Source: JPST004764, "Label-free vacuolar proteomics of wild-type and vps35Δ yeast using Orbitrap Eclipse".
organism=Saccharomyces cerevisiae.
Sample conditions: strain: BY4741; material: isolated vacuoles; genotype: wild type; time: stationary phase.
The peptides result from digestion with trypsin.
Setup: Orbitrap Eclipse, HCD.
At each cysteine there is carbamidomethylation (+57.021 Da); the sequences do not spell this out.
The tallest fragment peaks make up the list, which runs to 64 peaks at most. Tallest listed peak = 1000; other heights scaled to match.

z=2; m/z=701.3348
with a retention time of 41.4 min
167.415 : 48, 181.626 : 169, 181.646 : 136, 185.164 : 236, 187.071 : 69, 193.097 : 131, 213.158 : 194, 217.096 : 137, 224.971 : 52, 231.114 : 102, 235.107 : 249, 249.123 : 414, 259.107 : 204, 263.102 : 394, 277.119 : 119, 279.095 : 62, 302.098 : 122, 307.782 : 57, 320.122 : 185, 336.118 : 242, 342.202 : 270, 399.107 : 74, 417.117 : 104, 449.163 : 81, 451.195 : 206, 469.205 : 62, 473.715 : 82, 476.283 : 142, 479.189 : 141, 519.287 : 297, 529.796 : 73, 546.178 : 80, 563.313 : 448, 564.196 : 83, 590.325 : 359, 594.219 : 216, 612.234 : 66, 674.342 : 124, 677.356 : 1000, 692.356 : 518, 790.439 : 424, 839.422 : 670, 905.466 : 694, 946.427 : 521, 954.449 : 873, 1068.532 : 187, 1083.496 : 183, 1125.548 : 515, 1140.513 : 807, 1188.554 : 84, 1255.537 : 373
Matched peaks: [(519.287, "y5"), (590.325, "y6"), (677.356, "y7"), (790.439, "y8"), (905.466, "y9"), (1068.532, "y10"), (1125.548, "y11"), (277.119, "b2"), (612.234, "b5"), (1140.513, "b11"), (259.107, "b2-H2O"), (479.189, "b4-H2O"), (594.219, "b5-H2O"), (249.123, "a2"), (279.095, "int. YD"), (336.118, "int. GYD")]
Potential peptides:
* EFGYDISAGSISR 99%
Modifications: none
Formula: C61H92N16O22
Calculated mass: 1400.6572 Da
Precursor mass error: -1.5 ppm
Explained intensity: 44%
Bond coverage: 8 of 12
Source protein: Non-selective voltage-gated ion channel 1 (POR1, P04840)
Residues: 152-164
Observed mass: 1400.655 Da
Termini: one end was not made by the enzyme
Order not shown by the fragments: E1-F2, G9-I11, S12-R13